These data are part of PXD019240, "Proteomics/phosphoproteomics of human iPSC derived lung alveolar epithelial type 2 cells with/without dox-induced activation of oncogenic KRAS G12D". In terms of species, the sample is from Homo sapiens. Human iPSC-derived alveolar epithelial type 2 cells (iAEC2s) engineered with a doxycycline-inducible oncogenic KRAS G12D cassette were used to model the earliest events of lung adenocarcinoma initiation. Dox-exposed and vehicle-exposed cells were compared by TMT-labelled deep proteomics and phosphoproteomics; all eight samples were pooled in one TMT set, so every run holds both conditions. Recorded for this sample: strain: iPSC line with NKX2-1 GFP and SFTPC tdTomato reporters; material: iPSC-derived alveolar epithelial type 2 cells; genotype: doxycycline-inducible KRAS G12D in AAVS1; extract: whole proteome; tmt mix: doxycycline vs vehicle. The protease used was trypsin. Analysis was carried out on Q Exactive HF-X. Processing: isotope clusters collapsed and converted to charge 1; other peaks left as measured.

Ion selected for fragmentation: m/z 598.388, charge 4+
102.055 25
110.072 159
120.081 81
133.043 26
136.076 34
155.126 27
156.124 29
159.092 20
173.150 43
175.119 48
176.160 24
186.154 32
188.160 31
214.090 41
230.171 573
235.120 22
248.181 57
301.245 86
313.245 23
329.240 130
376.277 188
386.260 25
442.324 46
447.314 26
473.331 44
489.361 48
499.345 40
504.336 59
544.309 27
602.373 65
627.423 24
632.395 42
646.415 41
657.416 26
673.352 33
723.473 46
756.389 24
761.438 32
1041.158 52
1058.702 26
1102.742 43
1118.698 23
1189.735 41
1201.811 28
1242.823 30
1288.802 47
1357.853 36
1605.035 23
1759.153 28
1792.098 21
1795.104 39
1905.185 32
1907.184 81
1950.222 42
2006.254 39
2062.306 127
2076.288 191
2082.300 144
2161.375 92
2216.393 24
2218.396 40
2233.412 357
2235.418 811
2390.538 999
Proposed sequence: [TMT6plex]-VLGFVK[TMT6plex]VAK[TMT6plex]EQGAK[TMT6plex]
How sure: 0.99
Explained intensity: 47%
Cleavages seen: 12 of 13
Source protein: 4-trimethylaminobutyraldehyde dehydrogenase (ALDH9A1, P49189)
Location: 339-352
Neutral mass: 2389.523 Da
Ion assignments:
102.055 25 immonium E
110.072 159 ?
120.081 81 immonium F
133.043 26 ?
136.076 34 ?
155.126 27 ?
156.124 29 ?
159.092 20 ?
173.150 43 ?
175.119 48 ?
176.160 24 ?
186.154 32 ?
188.160 31 ?
214.090 41 ?
230.171 573 tag ion
235.120 22 ?
248.181 57 ?
301.245 86 a1
313.245 23 ?
329.240 130 b1
376.277 188 y1
386.260 25 ?
442.324 46 b2
447.314 26 y2
473.331 44 ?
489.361 48 ?
499.345 40 b3
504.336 59 y3
544.309 27 ?
602.373 65 ?
627.423 24 ?
632.395 42 y4
646.415 41 b4
657.416 26 ?
673.352 33 ?
723.473 46 ?
756.389 24 ?
761.438 32 y5
1041.158 52 ?
1058.702 26 ?
1102.742 43 b6
1118.698 23 y6
1189.735 41 y7
1201.811 28 b7
1242.823 30 ?
1288.802 47 y8
1357.853 36 ?
1605.035 23 ?
1759.153 28 b10
1792.098 21 ?
1795.104 39 ?
1905.185 32 ?
1907.184 81 ?
1950.222 42 ?
2006.254 39 ?
2062.306 127 y13
2076.288 191 ?
2082.300 144 ?
2161.375 92 ?
2216.393 24 ?
2218.396 40 ?
2233.412 357 ?
2235.418 811 ?
2390.538 999 precursor